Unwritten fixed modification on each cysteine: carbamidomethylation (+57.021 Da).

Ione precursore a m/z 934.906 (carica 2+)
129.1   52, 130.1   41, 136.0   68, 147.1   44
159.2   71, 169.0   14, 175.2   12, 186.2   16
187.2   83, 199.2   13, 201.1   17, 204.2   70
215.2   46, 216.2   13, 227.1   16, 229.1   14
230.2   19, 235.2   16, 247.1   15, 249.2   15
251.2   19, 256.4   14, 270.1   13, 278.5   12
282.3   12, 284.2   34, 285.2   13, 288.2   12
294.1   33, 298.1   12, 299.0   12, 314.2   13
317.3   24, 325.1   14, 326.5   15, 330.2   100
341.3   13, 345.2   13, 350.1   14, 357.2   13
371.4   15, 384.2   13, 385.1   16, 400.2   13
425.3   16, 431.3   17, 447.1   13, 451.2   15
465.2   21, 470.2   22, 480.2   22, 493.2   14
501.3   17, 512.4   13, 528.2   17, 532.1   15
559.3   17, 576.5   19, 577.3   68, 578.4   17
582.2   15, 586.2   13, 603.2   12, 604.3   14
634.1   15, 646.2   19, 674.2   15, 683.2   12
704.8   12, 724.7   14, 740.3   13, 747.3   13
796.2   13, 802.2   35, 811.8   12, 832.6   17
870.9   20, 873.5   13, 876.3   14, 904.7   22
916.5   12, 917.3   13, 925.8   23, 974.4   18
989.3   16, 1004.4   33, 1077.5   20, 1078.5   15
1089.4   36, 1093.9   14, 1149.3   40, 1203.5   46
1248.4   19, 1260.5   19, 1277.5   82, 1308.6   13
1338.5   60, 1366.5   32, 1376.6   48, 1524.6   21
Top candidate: DVDYVCISDNYWLGK with a sodium ion in place of a proton (+21.982 Da); the site is not settled
Confidence in the match: strong, 90%
Taxon: Homo sapiens
Interpreted peaks:
129.1,y1-18
136.0,imm Y
147.1,y1
159.2,imm W
186.2,y2-18
187.2,a2
204.2,y2
215.2,b2
317.3,y3
330.2,b3
465.2,a4
493.2,b4
559.3,y9^2+
917.3,y7
925.8,parent-18^2+
1004.4,y8
1089.4,b9
1203.5,b10
1277.5,y10
1366.5,b11
1376.6,y11

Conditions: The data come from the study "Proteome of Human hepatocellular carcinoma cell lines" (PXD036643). organism=Homo sapiens. The sample: run type: fraction series; strain: HCCLM3; material: cultured cells; health: hepatocellular carcinoma; medium: DMEM with 10% fetal bovine serum; extract: whole-cell lysate tryptic peptides, high-pH reversed-phase fractionated; fraction: 4. Digestion was done with trypsin. The instrument in this experiment was Q Exactive HF; ions were fragmented by HCD. Fragments were measured at unit resolution, so match them within 0.5 m/z.